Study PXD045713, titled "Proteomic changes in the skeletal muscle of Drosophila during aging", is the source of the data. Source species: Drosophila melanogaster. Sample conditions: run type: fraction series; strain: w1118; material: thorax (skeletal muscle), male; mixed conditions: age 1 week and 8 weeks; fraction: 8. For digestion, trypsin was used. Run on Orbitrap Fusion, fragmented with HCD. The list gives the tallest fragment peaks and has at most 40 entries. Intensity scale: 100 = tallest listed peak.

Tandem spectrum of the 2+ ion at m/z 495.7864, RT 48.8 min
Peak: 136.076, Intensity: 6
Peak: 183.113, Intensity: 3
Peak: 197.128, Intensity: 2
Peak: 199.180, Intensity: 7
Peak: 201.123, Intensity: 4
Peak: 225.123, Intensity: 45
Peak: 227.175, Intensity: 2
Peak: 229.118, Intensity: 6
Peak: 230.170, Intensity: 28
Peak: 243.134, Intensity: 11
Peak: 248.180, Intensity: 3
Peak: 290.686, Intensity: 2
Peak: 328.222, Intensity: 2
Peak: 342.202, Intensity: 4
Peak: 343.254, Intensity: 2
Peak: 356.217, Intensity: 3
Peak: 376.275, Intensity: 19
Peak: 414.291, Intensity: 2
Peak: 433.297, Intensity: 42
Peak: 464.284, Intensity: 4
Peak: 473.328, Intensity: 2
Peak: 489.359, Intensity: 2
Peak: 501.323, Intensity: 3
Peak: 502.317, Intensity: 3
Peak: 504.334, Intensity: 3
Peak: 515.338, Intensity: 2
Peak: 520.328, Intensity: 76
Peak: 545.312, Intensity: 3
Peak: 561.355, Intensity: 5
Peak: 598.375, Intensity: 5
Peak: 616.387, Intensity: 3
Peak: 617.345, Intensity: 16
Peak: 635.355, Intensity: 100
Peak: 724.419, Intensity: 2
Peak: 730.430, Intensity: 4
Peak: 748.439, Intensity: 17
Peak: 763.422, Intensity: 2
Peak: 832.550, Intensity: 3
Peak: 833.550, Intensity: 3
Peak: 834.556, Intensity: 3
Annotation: 635.355 y4, 520.328 y3, 225.123 b2-H2O, 433.297 y2, 230.170 tag ion, 376.275 y1, 748.439 y5, 617.345 y4-H2O, 243.134 b2, 199.180 int II-CO, 229.118 int ID, 342.202 int IID, 201.123 int ID-CO, 730.430 y5-H2O, 356.217 b3, 502.317 y3-H2O, 227.175 int II, 328.222 a3
Candidate peptides: {"[+42.0106]-SIIDSGK[+229.1629]": "98%"}
Monoisotopic mass: 989.5596 Da
Precursor mass error: -1.4 ppm
Matched intensity: 86%
Bond coverage: 5 of 6
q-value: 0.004
Precursor neutral mass: 989.558 Da
Order not fixed by the main ion series: S1-I2